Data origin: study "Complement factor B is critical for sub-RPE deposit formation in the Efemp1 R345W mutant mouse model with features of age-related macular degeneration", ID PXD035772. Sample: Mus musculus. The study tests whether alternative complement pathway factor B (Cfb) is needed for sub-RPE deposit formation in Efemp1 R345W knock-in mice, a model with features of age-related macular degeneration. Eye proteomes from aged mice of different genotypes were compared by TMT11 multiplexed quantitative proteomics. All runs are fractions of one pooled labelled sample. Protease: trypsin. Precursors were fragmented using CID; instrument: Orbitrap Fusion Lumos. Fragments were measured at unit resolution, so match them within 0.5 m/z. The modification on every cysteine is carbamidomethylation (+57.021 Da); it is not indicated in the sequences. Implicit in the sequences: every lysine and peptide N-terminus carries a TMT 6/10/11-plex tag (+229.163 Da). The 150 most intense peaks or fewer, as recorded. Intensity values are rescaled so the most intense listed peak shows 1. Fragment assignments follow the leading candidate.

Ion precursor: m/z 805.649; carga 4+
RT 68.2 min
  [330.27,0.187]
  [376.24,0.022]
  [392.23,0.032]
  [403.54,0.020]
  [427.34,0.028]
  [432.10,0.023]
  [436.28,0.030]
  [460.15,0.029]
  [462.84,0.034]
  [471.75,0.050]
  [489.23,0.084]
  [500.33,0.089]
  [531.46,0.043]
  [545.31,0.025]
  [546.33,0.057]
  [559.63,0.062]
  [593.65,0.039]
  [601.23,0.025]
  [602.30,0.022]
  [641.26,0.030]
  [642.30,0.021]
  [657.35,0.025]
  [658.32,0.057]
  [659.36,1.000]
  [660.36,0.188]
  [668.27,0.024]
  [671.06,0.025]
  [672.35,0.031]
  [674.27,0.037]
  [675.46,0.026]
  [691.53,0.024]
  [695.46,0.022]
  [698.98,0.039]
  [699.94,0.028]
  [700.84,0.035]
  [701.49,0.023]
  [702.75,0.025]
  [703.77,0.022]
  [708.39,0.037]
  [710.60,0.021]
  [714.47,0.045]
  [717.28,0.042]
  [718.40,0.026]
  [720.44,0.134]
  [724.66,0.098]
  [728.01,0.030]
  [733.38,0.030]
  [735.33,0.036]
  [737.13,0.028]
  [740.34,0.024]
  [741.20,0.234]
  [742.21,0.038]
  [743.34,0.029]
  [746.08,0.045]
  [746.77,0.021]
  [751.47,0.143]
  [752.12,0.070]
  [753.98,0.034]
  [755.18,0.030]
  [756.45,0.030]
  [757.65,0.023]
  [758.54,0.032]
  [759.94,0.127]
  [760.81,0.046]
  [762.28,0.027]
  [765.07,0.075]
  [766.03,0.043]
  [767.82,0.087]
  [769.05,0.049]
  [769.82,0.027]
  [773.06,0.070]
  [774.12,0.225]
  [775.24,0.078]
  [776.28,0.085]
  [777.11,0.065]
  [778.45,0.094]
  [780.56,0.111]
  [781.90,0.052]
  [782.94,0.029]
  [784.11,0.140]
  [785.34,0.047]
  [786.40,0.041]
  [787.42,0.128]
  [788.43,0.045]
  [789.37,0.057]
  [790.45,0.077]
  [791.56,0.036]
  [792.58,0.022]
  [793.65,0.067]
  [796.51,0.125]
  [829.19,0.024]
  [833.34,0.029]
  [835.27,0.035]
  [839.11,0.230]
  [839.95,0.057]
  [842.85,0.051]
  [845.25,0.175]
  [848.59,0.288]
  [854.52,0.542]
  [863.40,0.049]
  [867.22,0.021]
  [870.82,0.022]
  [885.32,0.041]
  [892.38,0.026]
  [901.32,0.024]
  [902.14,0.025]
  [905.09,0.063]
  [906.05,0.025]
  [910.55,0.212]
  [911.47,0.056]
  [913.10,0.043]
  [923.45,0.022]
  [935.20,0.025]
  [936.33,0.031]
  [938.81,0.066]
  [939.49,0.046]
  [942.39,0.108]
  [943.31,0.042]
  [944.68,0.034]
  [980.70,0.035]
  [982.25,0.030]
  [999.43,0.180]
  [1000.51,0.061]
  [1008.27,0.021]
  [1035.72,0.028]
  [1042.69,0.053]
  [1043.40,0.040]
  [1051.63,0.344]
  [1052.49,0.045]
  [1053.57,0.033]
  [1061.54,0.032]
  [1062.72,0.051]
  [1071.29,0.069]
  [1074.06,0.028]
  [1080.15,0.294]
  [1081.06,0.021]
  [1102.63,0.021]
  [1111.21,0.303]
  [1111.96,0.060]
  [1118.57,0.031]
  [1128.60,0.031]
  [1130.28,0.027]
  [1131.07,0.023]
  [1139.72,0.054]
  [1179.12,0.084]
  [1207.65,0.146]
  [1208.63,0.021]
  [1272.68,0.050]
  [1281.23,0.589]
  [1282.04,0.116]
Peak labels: 376.24 = y1, 489.23 = y2, 546.33 = y3, 659.36 = y4, 330.27 = y4^2, 863.40 = y6, 1061.54 = y8, 1118.57 = y9, 1111.21 = y20^2, 741.20 = y20^3, 545.31 = b4, 717.28 = b6, 774.12 = b7, 942.39 = b9, 999.43 = b10, 776.28 = b15^2, 910.55 = b18^2, 1051.63 = b21^2, 1080.15 = b22^2, 1179.12 = b24^2, 1207.65 = b25^2, 1281.23 = b26^2, 767.82 = b15-NH3^2 or b15-H2O^2, 660.36 = y4 13C, 775.24 = b7 13C, 943.31 = b9 13C, 1000.51 = b10 13C
Putative peptide: GNSGGDGPAGPP[+15.9949]GERGPNGPQGPTGFP[+15.9949]GP[+15.9949]K
Certainty: 0.65
Measured neutral mass: 3218.567 Da